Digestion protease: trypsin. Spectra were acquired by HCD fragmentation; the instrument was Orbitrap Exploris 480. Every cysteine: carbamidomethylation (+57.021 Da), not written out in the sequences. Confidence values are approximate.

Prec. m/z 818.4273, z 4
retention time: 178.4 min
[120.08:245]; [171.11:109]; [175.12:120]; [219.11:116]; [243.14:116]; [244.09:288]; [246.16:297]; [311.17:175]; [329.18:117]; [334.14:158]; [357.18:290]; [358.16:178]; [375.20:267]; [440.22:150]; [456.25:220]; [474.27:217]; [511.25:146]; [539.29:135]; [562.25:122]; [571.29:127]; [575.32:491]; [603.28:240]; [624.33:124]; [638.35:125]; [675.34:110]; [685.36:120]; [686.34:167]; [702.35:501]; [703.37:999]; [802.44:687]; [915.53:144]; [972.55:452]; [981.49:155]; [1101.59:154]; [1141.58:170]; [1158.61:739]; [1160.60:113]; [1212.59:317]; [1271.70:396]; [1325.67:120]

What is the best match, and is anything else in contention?
1. GGELVM[Oxidation]VPNVEAILEDFAVLGEGLVQTVEAR	near certain, 99%

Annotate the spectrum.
{"703.37": "y6", "1158.61": "y11", "802.44": "y7", "702.35": "b7", "575.32": "y5", "972.55": "y9", "1271.70": "y12", "1212.59": "b12", "246.16": "y2", "357.18": "b4", "244.09": "b3", "375.20": "y3", "120.08": "F immonium", "603.28": "b6", "456.25": "b5", "474.27": "y4", "358.16": "LED internal", "311.17": "VPN internal", "686.34": "y6-NH3", "334.14": "DFA internal", "1101.59": "y10", "440.22": "PNVE internal", "511.25": "PNVEA internal", "915.53": "y8", "539.29": "b6-CH4SO", "638.35": "b7-CH4SO", "624.33": "PNVEAI internal", "685.36": "y6-H2O", "175.12": "y1", "1325.67": "b13", "329.18": "a4", "243.14": "EL internal", "219.11": "FA internal", "171.11": "AV internal"}